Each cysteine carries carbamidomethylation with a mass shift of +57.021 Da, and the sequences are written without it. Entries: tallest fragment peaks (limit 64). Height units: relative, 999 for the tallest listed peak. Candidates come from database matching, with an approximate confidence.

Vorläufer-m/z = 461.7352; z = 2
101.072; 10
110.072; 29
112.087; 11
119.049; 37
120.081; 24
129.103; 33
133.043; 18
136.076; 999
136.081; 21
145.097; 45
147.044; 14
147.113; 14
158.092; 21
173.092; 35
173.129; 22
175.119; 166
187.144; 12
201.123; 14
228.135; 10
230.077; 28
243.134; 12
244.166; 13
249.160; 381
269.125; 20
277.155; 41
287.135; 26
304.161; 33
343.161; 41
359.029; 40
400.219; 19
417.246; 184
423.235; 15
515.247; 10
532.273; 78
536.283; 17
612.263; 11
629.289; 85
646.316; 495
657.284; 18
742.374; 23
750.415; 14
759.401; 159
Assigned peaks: y1 +R 175.12, y2 +E 304.16, y3 +L 417.25, y4 +D 532.27, y5 +N 646.32, y6 +L 759.40, b2 +YL 277.16, y1-NH3 158.09, y2-NH3 287.14, y3-NH3 400.22, y4-NH3 515.25, y5-NH3 629.29, y6-NH3 742.37, a2 249.16, internal LN 228.14, internal ND 230.08, internal LE 243.13, internal LND 343.16, R-NH3 immonium 112.09, Y immonium 136.08
Call: YLNDLER (almost certain, 99%)
Mass error: +0.3 ppm | Matched intensity: 86% | Bond coverage: 6 of 6 | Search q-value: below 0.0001

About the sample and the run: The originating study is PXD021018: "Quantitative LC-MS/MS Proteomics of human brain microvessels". The sample under study is from Homo sapiens. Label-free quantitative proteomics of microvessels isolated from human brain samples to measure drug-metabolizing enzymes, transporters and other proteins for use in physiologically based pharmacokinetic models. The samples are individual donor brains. Experimental condition: material: brain microvessels; extract: tryptic peptides (FASP). The enzyme used for digestion was trypsin. The measurements used Q Exactive HF as the mass spectrometer and HCD for fragmentation.